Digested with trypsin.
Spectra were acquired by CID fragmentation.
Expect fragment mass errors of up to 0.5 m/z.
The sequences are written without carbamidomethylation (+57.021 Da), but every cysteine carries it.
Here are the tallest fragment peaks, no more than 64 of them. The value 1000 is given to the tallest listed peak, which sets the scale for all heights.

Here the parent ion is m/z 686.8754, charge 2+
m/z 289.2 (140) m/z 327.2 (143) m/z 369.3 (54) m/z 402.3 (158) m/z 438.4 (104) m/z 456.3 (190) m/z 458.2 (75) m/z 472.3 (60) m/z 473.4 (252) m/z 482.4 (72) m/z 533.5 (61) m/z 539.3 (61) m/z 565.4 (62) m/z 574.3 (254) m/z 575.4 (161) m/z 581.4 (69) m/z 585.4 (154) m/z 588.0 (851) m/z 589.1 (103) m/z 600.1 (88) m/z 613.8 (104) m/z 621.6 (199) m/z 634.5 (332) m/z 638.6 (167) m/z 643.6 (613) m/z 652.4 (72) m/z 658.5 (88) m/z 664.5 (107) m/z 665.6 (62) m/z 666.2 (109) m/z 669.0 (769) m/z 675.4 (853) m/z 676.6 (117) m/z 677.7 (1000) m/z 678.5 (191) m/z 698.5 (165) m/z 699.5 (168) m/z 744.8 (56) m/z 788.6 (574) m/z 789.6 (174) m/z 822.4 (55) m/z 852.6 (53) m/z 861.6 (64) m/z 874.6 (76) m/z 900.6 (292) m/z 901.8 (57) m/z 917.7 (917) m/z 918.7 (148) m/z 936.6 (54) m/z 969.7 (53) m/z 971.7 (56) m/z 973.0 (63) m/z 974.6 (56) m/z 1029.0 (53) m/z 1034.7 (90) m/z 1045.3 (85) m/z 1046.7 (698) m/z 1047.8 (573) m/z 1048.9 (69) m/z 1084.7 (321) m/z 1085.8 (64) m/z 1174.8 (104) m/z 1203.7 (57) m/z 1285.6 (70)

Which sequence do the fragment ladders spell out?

Since the precursor at m/z 686.8754 has charge 2+, its neutral mass is 1371.736 Da.

Take water plus a proton (19.018) as the start and read the y series from the C-terminus:
y2 289.2: +270.2 = a gap consistent with N + R
y3 402.3: +113.1 = L/I
y4 473.4: +71.1 = A
y5 574.3: +100.9 = T
y6 675.4: +101.1 = T
y7 788.6: +113.2 = L/I
y8 917.7: +129.1 = E
y9 1046.7: +129.0 = E
y10 1174.8: +128.1 = K/Q
From the last y ion up to MH+: 197.9 = a gap consistent with P + T, or V + V

b ladder as read from the N-terminus, with a proton (1.007) as the base:
b? 327.2: +326.2 = maybe Y + Y
b? 456.3: +129.1 = E
b? 585.4: +129.1 = E
b? 698.5: +113.1 = L/I
b? 900.6: +202.1 = a gap consistent with A + M, or D + S, or T + T
b? 971.7: +71.1 = A
b? 1084.7: +113.0 = L/I
Spacing between the final b ion and MH+ minus water: 270.0 = a gap consistent with N + R

These singly charged ions give only part of the sequence: {197.9}(K/Q)EELTTAL{270.2}. I and L are not distinguished.

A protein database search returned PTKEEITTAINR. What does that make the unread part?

197.9 = PT (calculated 198.100)
270.2 = NR (calculated 270.144)
Total: 1371.736 Da calculated, 1371.736 Da from the precursor.

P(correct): 99%
Interpreted peaks: 289.2 (y2 +NR) | 402.3 (y3 +I) | 473.4 (y4 +A) | 574.3 (y5 +T) | 675.4 (y6 +T) | 788.6 (y7 +I) | 917.7 (y8 +E) | 1046.7 (y9 +E) | 1174.8 (y10 +K) | 588.0 (y10++) | 638.6 (y11++ +T) | 327.2 (b3 +PTK) | 456.3 (b4 +E) | 585.4 (b5 +E) | 698.5 (b6 +I) | 900.6 (b8 +TT) | 971.7 (b9 +A) | 1084.7 (b10 +I) | 600.1 (b11++ +N) | 658.5 (y6-NH3) | 438.4 (b4-H2O) | 677.7 (p-H2O++) | 676.6 (y6 13C) | 789.6 (y7 13C) | 901.8 (b8 13C) | 918.7 (y8 13C) | 1047.8 (y9 13C) | 1085.8 (b10 13C)